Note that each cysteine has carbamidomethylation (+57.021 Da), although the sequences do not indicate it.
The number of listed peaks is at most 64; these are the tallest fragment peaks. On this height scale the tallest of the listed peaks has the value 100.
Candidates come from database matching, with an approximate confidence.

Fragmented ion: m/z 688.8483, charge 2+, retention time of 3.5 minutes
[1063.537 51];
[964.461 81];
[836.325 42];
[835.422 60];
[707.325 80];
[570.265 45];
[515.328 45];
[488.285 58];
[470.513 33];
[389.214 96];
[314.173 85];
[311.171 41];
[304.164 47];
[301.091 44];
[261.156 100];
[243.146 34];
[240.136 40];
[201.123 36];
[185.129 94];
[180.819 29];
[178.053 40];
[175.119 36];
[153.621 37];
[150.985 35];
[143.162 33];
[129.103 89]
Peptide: IAEVEKHHEER, confident
Modifications: none | Elemental formula: C58H93N19O20 | Calculated mass: 1375.6844 Da | Precursor error: -1.7 ppm | Cleavages seen: 8 of 10 | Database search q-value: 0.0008 | Measured neutral mass: 1375.682 Da | Order not fixed by the main ion series: I1-A2, H8-E9
Annotation: y1 at 175.12; b2 at 185.13; y2 at 304.16; b3 at 314.17; y4 at 570.27; y5 at 707.33; y6 at 835.42; y7 at 964.46; y8 at 1063.54

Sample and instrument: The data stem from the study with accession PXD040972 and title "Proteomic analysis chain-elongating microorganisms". Recorded for this sample: organism: Clostridium kluyveri-dominated enrichment culture; material: cell pellet; medium: mineral medium. Protease for the digest: trypsin. Tandem mass spectra were obtained on Q Exactive by means of HCD fragmentation.